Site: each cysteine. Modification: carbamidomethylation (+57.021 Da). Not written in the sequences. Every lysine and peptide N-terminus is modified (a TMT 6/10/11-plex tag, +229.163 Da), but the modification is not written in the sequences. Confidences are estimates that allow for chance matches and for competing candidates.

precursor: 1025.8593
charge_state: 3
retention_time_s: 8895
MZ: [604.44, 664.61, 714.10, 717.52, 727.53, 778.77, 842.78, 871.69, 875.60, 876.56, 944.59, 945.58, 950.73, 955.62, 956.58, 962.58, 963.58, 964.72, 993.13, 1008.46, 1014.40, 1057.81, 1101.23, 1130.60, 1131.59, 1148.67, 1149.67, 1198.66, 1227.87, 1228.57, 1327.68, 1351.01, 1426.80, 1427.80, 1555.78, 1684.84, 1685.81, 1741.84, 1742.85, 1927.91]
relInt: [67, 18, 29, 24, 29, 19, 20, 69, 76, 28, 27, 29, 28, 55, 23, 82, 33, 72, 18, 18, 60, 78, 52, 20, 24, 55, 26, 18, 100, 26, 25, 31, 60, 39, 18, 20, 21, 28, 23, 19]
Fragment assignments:
y3 +NNK 604.44
y4 +L 717.52
y6 +GT 875.60
y7 +S 962.58
y8 +W 1148.67
b5 727.53
b7 +DI 955.62
b9 +NE 1198.66
b10 +E 1327.68
b10 2+ 664.61
b11 +V 1426.80
b11 2+ 714.10
b12 +E 1555.78
b12 2+ 778.77
b13 +E 1684.84
b13 2+ 842.78
b14 +G 1741.84
b14 2+ 871.69
b15 +W 1927.91
b15 2+ 964.72
b16 2+ +W 1057.81
b17 2+ +S 1101.23
b22 2+ 1351.01
y7-H2O 944.59
y7-NH3 945.58
y8-H2O 1130.60
y8-NH3 1131.59
b20-H2O 2+ 1227.87
y6 13C 876.56
b7 13C 956.58
y7 13C 963.58
y8 13C 1149.67
b11 13C 1427.80
b13 13C 1685.81
b14 13C 1742.85
Putative IDs:
#1 VGDIIDINEEVEEGWWSGTLNNK (very strong)
Mods: only the fixed ones
Molecular formula: C131[13C]8H213N31[15N]2O45
Intensity explained: 90%
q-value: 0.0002
Protein match: CD2-associated protein (CD2AP, Q9Y5K6)
Location: 131-153
Taxon: Homo sapiens
Observed mass: 3074.556 Da
Residues whose order the peaks leave open: V1-I5, D6-I7, N8-E9, G18-T19

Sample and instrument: Organism: Homo sapiens. The proteins were cleaved with trypsin. Setup: Orbitrap Fusion Lumos, CID. Fragment tolerance: 0.5 m/z.